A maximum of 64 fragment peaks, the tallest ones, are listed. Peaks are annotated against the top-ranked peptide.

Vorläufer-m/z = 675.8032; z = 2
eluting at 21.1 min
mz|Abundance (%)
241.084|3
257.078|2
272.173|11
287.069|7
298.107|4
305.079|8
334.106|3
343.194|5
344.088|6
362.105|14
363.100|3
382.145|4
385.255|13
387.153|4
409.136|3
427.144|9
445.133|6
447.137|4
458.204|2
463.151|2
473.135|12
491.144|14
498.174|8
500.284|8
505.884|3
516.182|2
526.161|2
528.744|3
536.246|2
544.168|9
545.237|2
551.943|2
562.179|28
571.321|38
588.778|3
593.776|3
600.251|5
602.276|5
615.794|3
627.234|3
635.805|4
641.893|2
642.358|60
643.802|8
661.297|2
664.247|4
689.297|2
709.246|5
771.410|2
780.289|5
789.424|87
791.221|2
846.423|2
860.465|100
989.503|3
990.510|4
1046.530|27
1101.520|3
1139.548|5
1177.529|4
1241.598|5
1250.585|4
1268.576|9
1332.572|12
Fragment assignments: 272.173 y(2) +PR; 385.255 y(3) +I; 500.284 y(4) +D; 571.321 y(5) +A; 642.358 y(6) +A; 789.424 y(7) +F; 860.465 y(8) +A; 989.503 y(9) +E; 1046.530 y(10) +G; 305.079 b(2) +[Formyl]-EM[Oxidation]; 362.105 b(3) +G; 491.144 b(4) +E; 562.179 b(5) +A; 709.246 b(6) +F; 780.289 b(7) +A; 771.410 y(7)-18; 588.778 y(11)-17(2+); 241.084 b(2)-64; 287.069 b(2)-18; 344.088 b(3)-18; 427.144 b(4)-64; 473.135 b(4)-18; 544.168 b(5)-18; 334.106 a(3); 463.151 a(4); 643.802 prec-64(2+); 990.510 y(9) M+1
Proposed peptide: [Formyl]-EM[Oxidation]GEAFAADIPR, 85%
Theoretical neutral mass: 1349.5922 Da; Mass error: -0.2 ppm; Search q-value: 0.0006; Protein: AP-2 complex subunit alpha-1 (Ap2a1, P17426); Species: Mus musculus; Residues whose order the peaks leave open: E1-M2, P11-R12

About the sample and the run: Taxon: Mus musculus. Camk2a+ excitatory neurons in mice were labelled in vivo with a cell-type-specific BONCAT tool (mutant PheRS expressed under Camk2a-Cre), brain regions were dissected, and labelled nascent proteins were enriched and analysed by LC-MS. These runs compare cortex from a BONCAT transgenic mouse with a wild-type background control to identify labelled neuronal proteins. Sample conditions: extract: BONCAT-labelled protein enrichment (DBCO beads). The peptides come from proteins digested with trypsin. The instrument used was timsTOF Pro.